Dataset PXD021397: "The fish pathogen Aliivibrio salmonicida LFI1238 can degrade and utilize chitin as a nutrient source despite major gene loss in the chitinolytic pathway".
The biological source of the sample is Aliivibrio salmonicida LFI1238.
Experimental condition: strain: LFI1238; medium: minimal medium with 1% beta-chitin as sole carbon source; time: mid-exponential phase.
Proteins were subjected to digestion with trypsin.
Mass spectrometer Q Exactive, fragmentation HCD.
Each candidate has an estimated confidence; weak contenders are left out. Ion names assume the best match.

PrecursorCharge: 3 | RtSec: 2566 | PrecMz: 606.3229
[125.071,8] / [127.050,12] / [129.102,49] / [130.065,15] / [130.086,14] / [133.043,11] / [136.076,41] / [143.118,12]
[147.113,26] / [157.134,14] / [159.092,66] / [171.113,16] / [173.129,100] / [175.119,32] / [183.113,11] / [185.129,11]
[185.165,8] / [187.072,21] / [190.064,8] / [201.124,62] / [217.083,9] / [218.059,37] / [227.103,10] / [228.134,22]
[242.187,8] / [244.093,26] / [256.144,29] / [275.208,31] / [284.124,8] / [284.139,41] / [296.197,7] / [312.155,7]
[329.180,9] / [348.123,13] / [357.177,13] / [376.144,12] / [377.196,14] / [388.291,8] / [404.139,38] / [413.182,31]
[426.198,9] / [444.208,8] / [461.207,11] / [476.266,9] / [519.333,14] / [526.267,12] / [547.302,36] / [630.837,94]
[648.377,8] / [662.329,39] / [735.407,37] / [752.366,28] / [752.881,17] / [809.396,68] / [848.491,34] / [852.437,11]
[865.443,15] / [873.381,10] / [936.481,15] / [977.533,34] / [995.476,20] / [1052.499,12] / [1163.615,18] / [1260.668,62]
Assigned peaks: y1 +K at 147.113, y2 +K at 275.208, y3 +I at 388.291, y4 +M at 519.333, y5 +E at 648.377, y6 +S at 735.407, y7 +L at 848.491, y8 +E at 977.533, y9 +W at 1163.615, y10 +P at 1260.668, y10++ at 630.837, y15++ at 852.437, b2 +IS at 201.124, y1-H2O at 129.102, y1-NH3 at 130.086, b2-H2O at 183.113, b3-H2O at 296.197, a2 at 173.129, internal-LG-CO at 143.118, internal-LG at 171.113, internal-GE at 187.072, internal-SE at 217.083, internal-EP at 227.103, internal-LGG at 228.134, internal-IK at 242.187, internal-GGE at 244.093, internal-PW-CO at 256.144, internal-GEP at 284.124, internal-PW at 284.139, internal-SEM at 348.123, internal-LGGE at 357.177, internal-EPW at 413.182, internal-LSEM at 461.207, internal-PWEL at 526.267, imm. W at 159.092
Proposed peptides:
- ISLGGEPWELSEMIKK, 99%
Chemical formula: C82H133N19O25S
Theoretical neutral mass: 1815.9441 Da
Mass error: +1.5 ppm
Matched intensity: 63%
Bonds covered: 12 of 15